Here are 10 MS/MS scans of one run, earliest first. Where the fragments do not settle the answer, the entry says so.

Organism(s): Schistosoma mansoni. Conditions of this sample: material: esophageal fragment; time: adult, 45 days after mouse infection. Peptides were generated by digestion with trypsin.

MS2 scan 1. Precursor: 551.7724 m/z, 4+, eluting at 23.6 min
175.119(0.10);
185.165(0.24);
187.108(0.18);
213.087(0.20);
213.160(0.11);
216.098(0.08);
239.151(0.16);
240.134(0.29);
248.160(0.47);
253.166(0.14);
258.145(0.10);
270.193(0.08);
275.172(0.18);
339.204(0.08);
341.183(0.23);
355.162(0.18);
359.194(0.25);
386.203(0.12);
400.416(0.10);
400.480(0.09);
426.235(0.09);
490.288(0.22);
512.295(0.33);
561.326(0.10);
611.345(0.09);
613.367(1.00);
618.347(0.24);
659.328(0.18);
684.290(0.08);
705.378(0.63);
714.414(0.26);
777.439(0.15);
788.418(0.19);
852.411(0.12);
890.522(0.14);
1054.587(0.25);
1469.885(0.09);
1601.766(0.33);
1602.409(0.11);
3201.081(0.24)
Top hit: QKDVDDGKHSQLM[+15.9949]SGALETK selected as M+1
Confidence: high, 85%
Other possibilities: n/a
Molecular formula: C90H151N27O35S; Protein match: Small ribosomal subunit protein uS13 (G4VH28); Precursor neutral mass: 2203.060 Da (M+1 peak); Residues whose order the peaks leave open: Q1-K8, H9-L12, L17-E18, T19-K20
Marked peaks: [(216.098, "int. SGA"), (239.151, "b(2)-H2O+"), (240.134, "b(2)-NH3+"), (248.160, "y(2)+"), (355.162, "b(3)-NH3+"), (359.194, "y(3)-H2O+"), (490.288, "y(4)+"), (561.326, "y(5)+"), (618.347, "y(6)+"), (659.328, "y(12)++"), (684.290, "b(6)-NH3+"), (705.378, "y(7)+"), (788.418, "y(8)-CH4SO+"), (852.411, "y(8)+")]

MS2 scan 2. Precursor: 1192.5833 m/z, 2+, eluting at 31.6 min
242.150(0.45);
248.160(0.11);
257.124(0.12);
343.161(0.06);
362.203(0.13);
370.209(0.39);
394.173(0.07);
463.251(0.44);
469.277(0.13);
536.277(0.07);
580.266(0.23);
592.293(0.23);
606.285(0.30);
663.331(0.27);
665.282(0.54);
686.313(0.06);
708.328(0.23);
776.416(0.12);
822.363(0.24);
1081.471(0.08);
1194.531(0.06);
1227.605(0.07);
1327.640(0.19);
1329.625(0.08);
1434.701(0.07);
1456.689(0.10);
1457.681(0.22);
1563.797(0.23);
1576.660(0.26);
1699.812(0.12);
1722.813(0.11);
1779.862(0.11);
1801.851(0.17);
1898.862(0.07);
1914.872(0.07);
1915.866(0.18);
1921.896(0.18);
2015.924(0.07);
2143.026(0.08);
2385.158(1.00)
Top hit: IQQVDTDKETAQTQLAETNTK + a sodium ion in place of a proton (+21.982 Da) (site open)
Confidence: high, 90%
Other possibilities: n/a
Precursor neutral mass: 2383.152 Da
Marked peaks: [(242.150, "b(2)+"), (248.160, "y(2)+"), (257.124, "int. QQ"), (343.161, "int. QVD"), (362.203, "y(3)+"), (370.209, "b(3)+"), (463.251, "y(4)+"), (469.277, "b(4)+"), (592.293, "y(5)+"), (663.331, "y(6)+"), (776.416, "y(7)+"), (822.363, "b(7)+"), (1434.701, "y(13)+"), (1699.812, "y(15)+"), (1898.862, "y(17)-NH3+"), (1921.896, "b(17)+"), (2143.026, "y(19)+")]

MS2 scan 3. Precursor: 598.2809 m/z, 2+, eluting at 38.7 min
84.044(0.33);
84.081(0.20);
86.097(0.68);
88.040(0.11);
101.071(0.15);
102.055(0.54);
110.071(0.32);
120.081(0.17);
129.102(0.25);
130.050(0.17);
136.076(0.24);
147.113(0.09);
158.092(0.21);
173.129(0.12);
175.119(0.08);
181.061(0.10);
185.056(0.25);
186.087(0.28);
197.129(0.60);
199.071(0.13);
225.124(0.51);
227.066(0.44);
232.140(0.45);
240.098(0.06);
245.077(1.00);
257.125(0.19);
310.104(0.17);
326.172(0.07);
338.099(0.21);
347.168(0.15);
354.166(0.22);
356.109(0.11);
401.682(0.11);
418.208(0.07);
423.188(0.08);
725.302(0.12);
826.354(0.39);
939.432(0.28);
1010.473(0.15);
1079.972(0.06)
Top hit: NAALTC[+57.0215]FAN[+0.9840]GR
Confidence: very high, 99%
Other possibilities: n/a
Molecular formula: C49H78N16O17S; Protein match: Actin-like protein 6, acl6 (G4LXV8); Precursor neutral mass: 1194.547 Da; Residues whose order the peaks leave open: N1-A2, C6-F7
Marked peaks: [(86.097, "immonium L/I"), (120.081, "immonium F"), (158.092, "a(2)+"), (175.119, "y(1)+"), (186.087, "b(2)+"), (232.140, "y(2)+"), (240.098, "b(3)-NH3+"), (257.125, "b(3)+"), (347.168, "y(3)+"), (418.208, "y(4)+"), (725.302, "y(6)+"), (826.354, "y(7)+"), (939.432, "y(8)+"), (1010.473, "y(9)+")]

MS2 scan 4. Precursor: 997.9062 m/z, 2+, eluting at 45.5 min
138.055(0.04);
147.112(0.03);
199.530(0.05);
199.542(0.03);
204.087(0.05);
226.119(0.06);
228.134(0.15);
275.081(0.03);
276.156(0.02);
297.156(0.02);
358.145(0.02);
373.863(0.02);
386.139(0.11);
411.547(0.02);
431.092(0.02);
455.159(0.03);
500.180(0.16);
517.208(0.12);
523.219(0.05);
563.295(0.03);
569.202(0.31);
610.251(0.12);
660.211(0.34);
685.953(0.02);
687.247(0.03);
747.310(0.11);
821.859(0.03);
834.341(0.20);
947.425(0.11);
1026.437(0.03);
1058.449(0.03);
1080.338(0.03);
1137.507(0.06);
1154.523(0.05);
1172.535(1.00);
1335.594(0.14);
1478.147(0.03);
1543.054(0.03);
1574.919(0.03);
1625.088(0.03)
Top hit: C[+39.9949]ELNC[+57.0215]YPQLSHSSC[+57.0215]EK
Confidence: moderate, 70%
Other possibilities: n/a
Precursor neutral mass: 1993.798 Da
Marked peaks: [(147.112, "y(1)+"), (226.119, "int. PQ"), (228.134, "int. LN"), (275.081, "int. NC[+57.0215]"), (276.156, "y(2)+"), (358.145, "a(3)+"), (386.139, "b(3)+"), (500.180, "b(4)+"), (517.208, "int. ELNC[+57.0215]"), (523.219, "y(4)+"), (563.295, "int. PQLSH"), (610.251, "y(5)+"), (660.211, "b(5)+"), (747.310, "y(6)+"), (834.341, "y(7)+"), (947.425, "y(8)+"), (1058.449, "y(9)-NH3+"), (1154.523, "y(10)-H2O+"), (1172.535, "y(10)+"), (1335.594, "y(11)+")]

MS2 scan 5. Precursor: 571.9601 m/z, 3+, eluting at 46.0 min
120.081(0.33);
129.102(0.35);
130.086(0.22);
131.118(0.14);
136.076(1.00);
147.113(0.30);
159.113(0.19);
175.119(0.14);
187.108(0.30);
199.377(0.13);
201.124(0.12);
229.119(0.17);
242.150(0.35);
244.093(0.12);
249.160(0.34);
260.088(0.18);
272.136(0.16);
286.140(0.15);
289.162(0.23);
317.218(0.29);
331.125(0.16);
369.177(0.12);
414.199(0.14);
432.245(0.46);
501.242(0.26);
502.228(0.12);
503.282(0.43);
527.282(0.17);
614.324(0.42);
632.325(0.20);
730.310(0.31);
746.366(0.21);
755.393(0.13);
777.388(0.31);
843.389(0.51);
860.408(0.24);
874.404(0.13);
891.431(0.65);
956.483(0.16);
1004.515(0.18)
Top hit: IQEGVLDVNNEAN[+0.9840]GIK
Confidence: very high, 99%
Other possibilities: n/a
Molecular formula: C72H120N20O28; Protein match: Putative rab-2,4,14 (G4VRU0); Precursor neutral mass: 1712.858 Da; Residues whose order the peaks leave open: I1-Q2, E3-V5, L6-D7, G14-I15
Marked peaks: [(129.102, "y(1)-H2O+"), (130.086, "y(1)-NH3+"), (147.113, "y(1)+"), (159.113, "y(3)++"), (242.150, "b(2)+"), (244.093, "int. AN[+0.9840]G"), (286.140, "int. EGV"), (317.218, "y(3)+"), (414.199, "int. QEGV"), (432.245, "y(4)+"), (503.282, "y(5)+"), (527.282, "b(5)+"), (632.325, "y(6)+"), (746.366, "y(7)+"), (755.393, "b(7)+"), (843.389, "y(8)-NH3+"), (860.408, "y(8)+")]

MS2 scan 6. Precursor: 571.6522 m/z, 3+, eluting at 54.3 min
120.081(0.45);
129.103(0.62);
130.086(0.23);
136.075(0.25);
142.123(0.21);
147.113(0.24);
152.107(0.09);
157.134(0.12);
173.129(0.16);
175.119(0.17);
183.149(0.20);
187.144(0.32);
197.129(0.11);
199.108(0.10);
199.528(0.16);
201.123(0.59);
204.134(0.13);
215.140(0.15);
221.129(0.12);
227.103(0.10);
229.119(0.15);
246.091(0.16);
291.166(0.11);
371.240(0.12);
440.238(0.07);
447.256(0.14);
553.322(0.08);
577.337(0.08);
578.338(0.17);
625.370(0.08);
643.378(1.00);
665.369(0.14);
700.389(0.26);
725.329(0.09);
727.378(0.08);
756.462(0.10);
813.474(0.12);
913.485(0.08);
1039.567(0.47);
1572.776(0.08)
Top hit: LTQTLFDHIPVGVGSK selected as M+1
Confidence: high, 90%
Other possibilities: n/a
Molecular formula: C78H126N20O23; Protein match: RNA-splicing ligase RtcB homolog (A0A3Q0KHV1); Precursor neutral mass: 1711.935 Da (M+1 peak); Residues whose order the peaks leave open: L1-T2, Q3-H8, P10-V11, G12-V13, G14-S15
Marked peaks: [(120.081, "immonium F"), (129.103, "y(1)-H2O+"), (130.086, "y(1)-NH3+"), (147.113, "y(1)+"), (187.144, "a(2)+"), (197.129, "b(2)-H2O+"), (215.140, "b(2)+"), (291.166, "y(3)+"), (447.256, "y(5)+"), (625.370, "y(7)-H2O+"), (643.378, "y(7)+"), (756.462, "y(8)+")]

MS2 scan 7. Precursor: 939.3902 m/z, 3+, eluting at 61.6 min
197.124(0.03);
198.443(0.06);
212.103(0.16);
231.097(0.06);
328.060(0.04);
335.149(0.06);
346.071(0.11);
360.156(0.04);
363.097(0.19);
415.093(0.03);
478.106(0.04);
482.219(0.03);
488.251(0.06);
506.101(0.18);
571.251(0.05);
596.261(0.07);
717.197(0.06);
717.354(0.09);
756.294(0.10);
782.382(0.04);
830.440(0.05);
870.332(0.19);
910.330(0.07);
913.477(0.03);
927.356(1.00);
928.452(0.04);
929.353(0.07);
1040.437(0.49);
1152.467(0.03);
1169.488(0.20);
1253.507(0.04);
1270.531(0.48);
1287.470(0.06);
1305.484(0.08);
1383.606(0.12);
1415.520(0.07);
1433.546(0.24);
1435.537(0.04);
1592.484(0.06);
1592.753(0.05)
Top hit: C[+39.9949]SDC[+57.0215]PNPFDKTQITELGNC[+57.0215]NFC[+57.0215]R
Confidence: moderate, 70%
Other possibilities: n/a
Precursor neutral mass: 2815.149 Da
Marked peaks: [(212.103, "int. PN"), (231.097, "int. TE"), (328.060, "b(3)-H2O+"), (335.149, "y(2)+"), (346.071, "b(3)+"), (360.156, "int. PFD"), (363.097, "int. SDC[+57.0215]"), (478.106, "a(4)+"), (482.219, "y(3)+"), (488.251, "int. PFDK"), (506.101, "b(4)+"), (571.251, "int. PNPFD"), (596.261, "y(4)+"), (717.197, "b(6)+"), (717.354, "int. PFDKTQ"), (756.294, "y(5)+"), (870.332, "y(6)+"), (910.330, "y(7)-NH3+"), (927.356, "y(7)+"), (1040.437, "y(8)+"), (1152.467, "y(9)-NH3+"), (1169.488, "y(9)+"), (1253.507, "y(10)-NH3+"), (1270.531, "y(10)+"), (1287.470, "b(11)-H2O+"), (1305.484, "b(11)+"), (1383.606, "y(11)+"), (1415.520, "b(12)-H2O+"), (1433.546, "b(12)+")]

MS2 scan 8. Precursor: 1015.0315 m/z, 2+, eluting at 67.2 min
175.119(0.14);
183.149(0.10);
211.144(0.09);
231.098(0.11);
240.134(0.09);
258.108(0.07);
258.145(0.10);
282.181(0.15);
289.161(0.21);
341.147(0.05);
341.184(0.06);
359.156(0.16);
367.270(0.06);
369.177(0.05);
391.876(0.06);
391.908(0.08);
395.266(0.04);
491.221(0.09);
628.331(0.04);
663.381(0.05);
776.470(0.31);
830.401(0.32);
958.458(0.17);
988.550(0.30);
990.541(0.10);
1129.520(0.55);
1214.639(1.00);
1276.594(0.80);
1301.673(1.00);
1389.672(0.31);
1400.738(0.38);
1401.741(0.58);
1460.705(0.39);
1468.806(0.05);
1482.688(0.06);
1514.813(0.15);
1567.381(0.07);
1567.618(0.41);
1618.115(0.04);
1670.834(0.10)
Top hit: TGLSPIAIFGNGAPIESDNR
Confidence: high, 90%
Other possibilities: n/a
Molecular formula: C88H141N25O30; Precursor neutral mass: 2028.048 Da; Residues whose order the peaks leave open: T1-S4, P5-I6, G10-N11, G12-A13, P14-E16, S17-D18
Marked peaks: [(175.119, "y(1)+"), (240.134, "int. GLS-H2O"), (258.145, "int. GLS"), (282.181, "int. PIA"), (289.161, "y(2)+"), (341.184, "b(4)-H2O+"), (395.266, "int. PIAI"), (491.221, "y(4)+"), (830.401, "y(7)+"), (958.458, "y(9)+"), (1129.520, "y(11)+"), (1276.594, "y(12)+"), (1389.672, "y(13)+"), (1460.705, "y(14)+"), (1670.834, "y(16)+")]

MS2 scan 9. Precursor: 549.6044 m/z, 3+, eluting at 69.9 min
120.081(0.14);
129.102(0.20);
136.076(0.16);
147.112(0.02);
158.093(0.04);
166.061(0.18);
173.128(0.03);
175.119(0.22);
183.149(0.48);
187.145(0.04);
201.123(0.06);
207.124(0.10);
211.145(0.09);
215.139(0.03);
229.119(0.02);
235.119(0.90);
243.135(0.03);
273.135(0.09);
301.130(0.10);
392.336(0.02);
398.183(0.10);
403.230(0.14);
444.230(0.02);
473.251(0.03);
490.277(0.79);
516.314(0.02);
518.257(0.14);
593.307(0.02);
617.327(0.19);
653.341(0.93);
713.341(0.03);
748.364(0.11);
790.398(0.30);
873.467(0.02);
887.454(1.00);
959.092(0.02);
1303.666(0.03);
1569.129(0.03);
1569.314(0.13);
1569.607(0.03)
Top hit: LQ[+0.9840]GELEDLMVDVER
Confidence: high, 90%
Other possibilities: n/a
Molecular formula: C69H115N17O27S; Precursor neutral mass: 1645.791 Da; Residues whose order the peaks leave open: L1-Q2, G3-L8, V12-E13
Marked peaks: [(158.093, "y(1)-NH3+"), (175.119, "y(1)+"), (215.139, "a(2)+"), (243.135, "b(2)+"), (403.230, "y(3)+"), (518.257, "y(4)+"), (617.327, "y(5)+"), (748.364, "y(6)+")]

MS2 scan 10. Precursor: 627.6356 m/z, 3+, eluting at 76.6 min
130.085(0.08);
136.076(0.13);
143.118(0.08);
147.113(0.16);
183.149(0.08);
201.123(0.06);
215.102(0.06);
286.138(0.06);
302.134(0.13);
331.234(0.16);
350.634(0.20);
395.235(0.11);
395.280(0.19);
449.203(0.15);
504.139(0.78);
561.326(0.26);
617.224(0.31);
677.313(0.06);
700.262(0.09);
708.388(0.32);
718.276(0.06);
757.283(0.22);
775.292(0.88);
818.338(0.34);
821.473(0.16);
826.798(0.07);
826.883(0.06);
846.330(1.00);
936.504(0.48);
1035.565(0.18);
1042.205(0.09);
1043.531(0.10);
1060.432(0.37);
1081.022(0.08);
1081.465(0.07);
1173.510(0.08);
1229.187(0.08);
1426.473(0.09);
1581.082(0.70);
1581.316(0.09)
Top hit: M[+15.9949]S[-18.0106]DGDLTGAVDLFTEAIK
Confidence: very low, 30%
Other possibilities: M[+15.9949]SDGD[-18.0106]LTGAVDLFTEAIK (very low, 25%); M[+15.9949]SD[-18.0106]GDLTGAVDLFTEAIK (very low, 25%)
Protein match: Putative heat shock protein 70 (Hsp70)-interacting protein (G4VJJ1); Precursor neutral mass: 1879.885 Da
Marked peaks under the best match: [(130.085, "y(1)-NH3+"), (147.113, "y(1)+"), (215.102, "int. VD"), (286.138, "int. GDL"), (302.134, "int. TEA"), (331.234, "y(3)+"), (449.203, "int. FTEA"), (504.139, "b(5)+"), (561.326, "y(5)+"), (617.224, "b(6)+"), (700.262, "b(7)-H2O+"), (708.388, "y(6)+"), (718.276, "b(7)+"), (757.283, "b(8)-H2O+"), (775.292, "b(8)+"), (818.338, "a(9)+"), (821.473, "y(7)+"), (846.330, "b(9)+"), (936.504, "y(8)+"), (1035.565, "y(9)+"), (1060.432, "b(11)+"), (1173.510, "b(12)+")]